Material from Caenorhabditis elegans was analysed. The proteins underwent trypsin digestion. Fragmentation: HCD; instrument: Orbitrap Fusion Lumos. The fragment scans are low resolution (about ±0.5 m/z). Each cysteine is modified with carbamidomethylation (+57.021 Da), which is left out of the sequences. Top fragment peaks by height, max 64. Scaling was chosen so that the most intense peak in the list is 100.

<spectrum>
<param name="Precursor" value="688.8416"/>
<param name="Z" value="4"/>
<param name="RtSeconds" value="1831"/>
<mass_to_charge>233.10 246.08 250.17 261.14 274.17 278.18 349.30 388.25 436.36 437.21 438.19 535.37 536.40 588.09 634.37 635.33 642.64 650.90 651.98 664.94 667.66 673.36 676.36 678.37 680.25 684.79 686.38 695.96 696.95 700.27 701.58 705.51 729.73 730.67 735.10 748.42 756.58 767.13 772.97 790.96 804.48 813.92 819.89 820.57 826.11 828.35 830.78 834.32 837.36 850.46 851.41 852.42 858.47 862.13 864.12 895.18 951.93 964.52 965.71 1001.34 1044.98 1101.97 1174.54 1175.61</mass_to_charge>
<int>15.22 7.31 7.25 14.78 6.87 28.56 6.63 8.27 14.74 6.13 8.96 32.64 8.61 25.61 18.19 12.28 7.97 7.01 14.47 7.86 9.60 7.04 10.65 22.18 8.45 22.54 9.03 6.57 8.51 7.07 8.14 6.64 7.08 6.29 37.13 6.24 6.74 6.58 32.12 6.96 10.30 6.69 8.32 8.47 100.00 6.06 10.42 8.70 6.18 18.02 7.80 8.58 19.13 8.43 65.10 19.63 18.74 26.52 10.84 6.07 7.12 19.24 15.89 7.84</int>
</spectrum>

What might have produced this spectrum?
YNCLNWLEKNKDPLNDTVVSAMK
Match confidence: 99%

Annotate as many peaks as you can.
250.17: a_2; 261.14: b_2-NH3 or y_2-NH3; 278.18: y_2 or b_2; 349.30: y_3; 436.36: y_4; 438.19: b_3; 535.37: y_5; 536.40: y_5 isotope; 588.09: y_11 2+; 634.37: y_6; 696.95: y_18 3+; 735.10: y_19 3+; 826.11: y_21 3+ or b_21 3+; 830.78: y_15 2+; 834.32: b_6-NH3; 850.46: y_8; 851.41: b_6; 864.12: y_22 3+; 895.18: y_16 2+ or b_14 2+; 951.93: b_15 2+ or y_17 2+; 964.52: y_9; 965.71: y_9 isotope; 1101.97: y_19 2+; 1174.54: y_11; 1175.61: y_11 isotope